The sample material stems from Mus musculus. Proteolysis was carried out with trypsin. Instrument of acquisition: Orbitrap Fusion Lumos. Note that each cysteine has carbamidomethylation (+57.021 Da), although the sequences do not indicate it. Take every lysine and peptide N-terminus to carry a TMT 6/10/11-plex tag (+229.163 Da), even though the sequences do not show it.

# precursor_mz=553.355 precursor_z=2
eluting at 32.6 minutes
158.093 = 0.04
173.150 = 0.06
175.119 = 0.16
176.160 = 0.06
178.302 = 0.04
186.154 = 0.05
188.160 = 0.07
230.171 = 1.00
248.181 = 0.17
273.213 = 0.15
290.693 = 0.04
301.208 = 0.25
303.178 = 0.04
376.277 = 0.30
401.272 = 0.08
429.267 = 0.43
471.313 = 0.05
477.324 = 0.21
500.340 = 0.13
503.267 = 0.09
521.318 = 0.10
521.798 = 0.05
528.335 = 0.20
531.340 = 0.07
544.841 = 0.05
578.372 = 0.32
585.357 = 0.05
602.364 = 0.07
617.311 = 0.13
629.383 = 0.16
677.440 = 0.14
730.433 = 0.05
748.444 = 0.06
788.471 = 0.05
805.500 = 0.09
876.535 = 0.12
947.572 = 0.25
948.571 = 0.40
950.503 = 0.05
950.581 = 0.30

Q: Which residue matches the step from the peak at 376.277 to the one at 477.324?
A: A difference of 101.047 is observed; it matches threonine (T), residue mass 101.048.

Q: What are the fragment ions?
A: 376.277 -> y1, 477.324 -> y2, 677.440 -> y4, 805.500 -> y6, 301.208 -> b1, 429.267 -> b3, 629.383 -> b5, 730.433 -> b6, 788.471 -> y6-NH3, 273.213 -> a1, 401.272 -> a3, 544.841 -> p-NH3++, 230.171 -> whole tag

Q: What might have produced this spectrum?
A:
1. AAGSLTK 0.95

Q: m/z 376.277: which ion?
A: m/z: 376.277 | Ion: y1 | Description: the last residue (K), charge 1+

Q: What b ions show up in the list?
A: b1, b3, b5 and b6.